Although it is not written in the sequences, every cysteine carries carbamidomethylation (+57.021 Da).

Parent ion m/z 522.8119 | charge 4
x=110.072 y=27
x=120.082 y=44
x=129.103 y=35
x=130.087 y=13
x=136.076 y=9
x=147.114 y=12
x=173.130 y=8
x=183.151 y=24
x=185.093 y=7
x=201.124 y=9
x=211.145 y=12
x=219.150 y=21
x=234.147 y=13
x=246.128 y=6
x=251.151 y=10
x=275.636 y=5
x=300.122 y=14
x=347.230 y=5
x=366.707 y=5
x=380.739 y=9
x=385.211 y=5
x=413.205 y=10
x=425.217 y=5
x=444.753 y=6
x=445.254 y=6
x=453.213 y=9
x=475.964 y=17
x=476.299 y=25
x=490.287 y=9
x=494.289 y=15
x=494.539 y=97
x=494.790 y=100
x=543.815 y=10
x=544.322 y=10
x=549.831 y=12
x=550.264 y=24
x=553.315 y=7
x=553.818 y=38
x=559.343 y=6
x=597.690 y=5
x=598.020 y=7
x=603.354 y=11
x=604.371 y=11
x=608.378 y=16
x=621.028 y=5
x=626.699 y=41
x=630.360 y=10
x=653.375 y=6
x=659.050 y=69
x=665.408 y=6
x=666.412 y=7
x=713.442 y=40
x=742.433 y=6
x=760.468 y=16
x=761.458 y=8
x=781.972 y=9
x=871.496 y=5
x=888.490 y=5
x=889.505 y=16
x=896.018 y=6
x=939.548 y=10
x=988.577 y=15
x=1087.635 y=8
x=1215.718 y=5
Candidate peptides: {"LPSDLHPIKVVEGVKELSK": "99%"}
Chemical formula: C95H162N24O28
Theoretical neutral mass: 2087.1990 Da
Share of listed intensity explained: 75%
Protein match: DNA-directed RNA polymerase II subunit RPB1 (POLR2A, P24928)
Taxon: Homo sapiens
Measured neutral mass: 2087.218 Da
Order not fixed by the main ion series: P7-I8, G13-V14, K15-E16
Peak annotations: y1 at 147.114, y2 at 234.147, y3 at 347.230, y5 at 604.371, y7 at 760.468, y7^2 at 380.739, y8 at 889.505, y8^2 at 445.254, y9 at 988.577, y9^2 at 494.790, y10 at 1087.635, y10^2 at 544.322, y11 at 1215.718, y11^2 at 608.378, y13^2 at 713.442, y13^3 at 475.964, y14^2 at 781.972, y15^3 at 559.343, y16^2 at 896.018, y16^3 at 597.690, y17^2 at 939.548, y17^3 at 626.699, y18^3 at 659.050, y18^4 at 494.539, b2 at 211.145, b4 at 413.205, b16^2 at 871.496, y1-18 at 129.103, y1-17 at 130.087, a2 at 183.151, a4 at 385.211, internal LS-28 at 173.130, internal PS at 185.093, internal LS at 201.124, internal LH at 251.151, internal PSD at 300.122, internal SDLH at 453.213, internal HPIK at 476.299, internal PSDLH at 550.264, immonium H at 110.072, y16^3 iso1 at 598.020

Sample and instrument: Organism of origin: Homo sapiens. The sample: extract: whole proteome; method: triplex SILAC (light/medium/heavy), basic reversed-phase fractionation, Q Exactive; silac mix: light DMSO, medium lenalidomide 1 uM, heavy lenalidomide 10 uM; fraction: 23. Digestion of the proteins employed trypsin. MS/MS fragmentation: HCD.